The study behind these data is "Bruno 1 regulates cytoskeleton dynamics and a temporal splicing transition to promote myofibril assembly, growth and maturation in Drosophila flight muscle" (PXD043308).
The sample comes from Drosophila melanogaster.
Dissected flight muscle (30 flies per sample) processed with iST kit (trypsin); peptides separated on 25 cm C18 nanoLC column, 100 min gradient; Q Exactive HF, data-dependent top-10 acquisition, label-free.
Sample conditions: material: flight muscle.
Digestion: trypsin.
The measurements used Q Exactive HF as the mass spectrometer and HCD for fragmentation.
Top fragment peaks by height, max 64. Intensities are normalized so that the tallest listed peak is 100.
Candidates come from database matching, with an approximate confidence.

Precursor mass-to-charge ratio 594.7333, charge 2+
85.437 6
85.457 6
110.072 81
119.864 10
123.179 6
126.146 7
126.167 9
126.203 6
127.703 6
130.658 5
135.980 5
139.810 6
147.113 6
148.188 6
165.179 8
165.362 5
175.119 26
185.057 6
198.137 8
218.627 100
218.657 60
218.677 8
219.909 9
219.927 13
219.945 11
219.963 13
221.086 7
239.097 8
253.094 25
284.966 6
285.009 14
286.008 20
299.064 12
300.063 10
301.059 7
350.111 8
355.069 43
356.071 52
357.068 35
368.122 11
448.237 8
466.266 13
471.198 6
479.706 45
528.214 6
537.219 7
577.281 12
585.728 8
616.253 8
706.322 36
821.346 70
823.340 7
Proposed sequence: DDHDEEC[Carbamidomethyl]LR 99%
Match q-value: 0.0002
Protein: Heterogeneous nuclear ribonucleoprotein 87F (Hrb87F, P48810)
Assigned peaks: 110.072 H immonium | 175.119 y1 | 350.111 b3-H2O | 368.122 b3 | 448.237 y3 | 471.198 y7-NH3++ | 479.706 y7++ | 528.214 y8-H2O++ | 537.219 y8++ | 577.281 y4 | 585.728 precursor-H2O++ | 706.322 y5 | 821.346 y6